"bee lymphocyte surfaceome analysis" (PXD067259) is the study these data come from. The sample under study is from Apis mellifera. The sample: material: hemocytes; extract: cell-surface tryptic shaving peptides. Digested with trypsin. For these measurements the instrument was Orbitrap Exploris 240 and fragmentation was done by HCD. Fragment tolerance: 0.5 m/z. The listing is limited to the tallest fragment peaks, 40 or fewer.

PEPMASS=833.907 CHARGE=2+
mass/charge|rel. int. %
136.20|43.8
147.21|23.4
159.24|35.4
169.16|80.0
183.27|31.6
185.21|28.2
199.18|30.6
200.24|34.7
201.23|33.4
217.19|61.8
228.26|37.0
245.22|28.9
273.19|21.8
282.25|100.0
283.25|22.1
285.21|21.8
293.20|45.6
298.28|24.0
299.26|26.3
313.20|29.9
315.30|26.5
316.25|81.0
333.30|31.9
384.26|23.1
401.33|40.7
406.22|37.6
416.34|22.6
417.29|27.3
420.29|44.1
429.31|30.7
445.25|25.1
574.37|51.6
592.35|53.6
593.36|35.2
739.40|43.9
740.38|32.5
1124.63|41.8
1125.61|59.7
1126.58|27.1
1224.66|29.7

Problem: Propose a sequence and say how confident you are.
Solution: GGISEVSANLFGDSWK [99%]

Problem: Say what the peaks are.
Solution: 316.25 y2-NH3, 592.35 y5, 574.37 y5-H2O, 420.29 y3, 739.40 y6, 1124.63 y10, 228.26 b3, 159.24 imm. W, 200.24 a3, 333.30 y2, 315.30 b4 or y2-H2O, 147.21 y1, 416.34 a5

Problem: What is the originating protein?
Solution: Hemocytin isoform X1 (LOC411597, A0A7M7GRN2), residues 1387 to 1402.

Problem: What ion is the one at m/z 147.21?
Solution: m/z: 147.21 | Ion: y1 | Description: the last residue (K), charge 1+

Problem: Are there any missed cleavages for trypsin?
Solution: Missed sites: 0.